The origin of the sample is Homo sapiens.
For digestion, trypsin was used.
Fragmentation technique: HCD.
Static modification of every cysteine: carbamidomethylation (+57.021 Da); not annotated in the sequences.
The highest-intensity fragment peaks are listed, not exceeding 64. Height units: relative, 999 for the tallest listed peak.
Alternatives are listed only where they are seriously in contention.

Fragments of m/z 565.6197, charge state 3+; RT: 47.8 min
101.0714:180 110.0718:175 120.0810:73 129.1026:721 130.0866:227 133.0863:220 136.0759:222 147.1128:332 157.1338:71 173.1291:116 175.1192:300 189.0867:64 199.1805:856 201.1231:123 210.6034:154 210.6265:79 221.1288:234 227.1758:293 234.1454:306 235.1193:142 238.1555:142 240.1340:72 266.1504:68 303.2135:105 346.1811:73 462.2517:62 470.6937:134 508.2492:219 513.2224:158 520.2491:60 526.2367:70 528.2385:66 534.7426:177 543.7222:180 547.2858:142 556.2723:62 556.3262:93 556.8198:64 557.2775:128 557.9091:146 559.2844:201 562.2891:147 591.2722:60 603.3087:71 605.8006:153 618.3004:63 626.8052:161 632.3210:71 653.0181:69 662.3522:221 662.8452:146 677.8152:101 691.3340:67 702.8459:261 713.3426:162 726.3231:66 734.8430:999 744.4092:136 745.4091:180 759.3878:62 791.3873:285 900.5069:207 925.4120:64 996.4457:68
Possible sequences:
#1 ILSEQKAMINAM[+15.9949]DSK	0.60
#2 ILSEQKAM[+15.9949]INAMDSK	0.35
These differ only in where the modification sits.
Assigned peaks under the best match: 147.1128 [y1], 234.1454 [y2], 925.4120 [y8], 996.4457 [y9], 626.8052 [y11^2], 734.8430 [y13^2], 791.3873 [y14^2], 227.1758 [b2], 129.1026 [y1-H2O], 130.0866 [y1-NH3], 702.8459 [y13-CH4SO^2], 726.3231 [y13-NH3^2], 759.3878 [y14-CH4SO^2], 199.1805 [a2], 101.0714 [imm(Q)]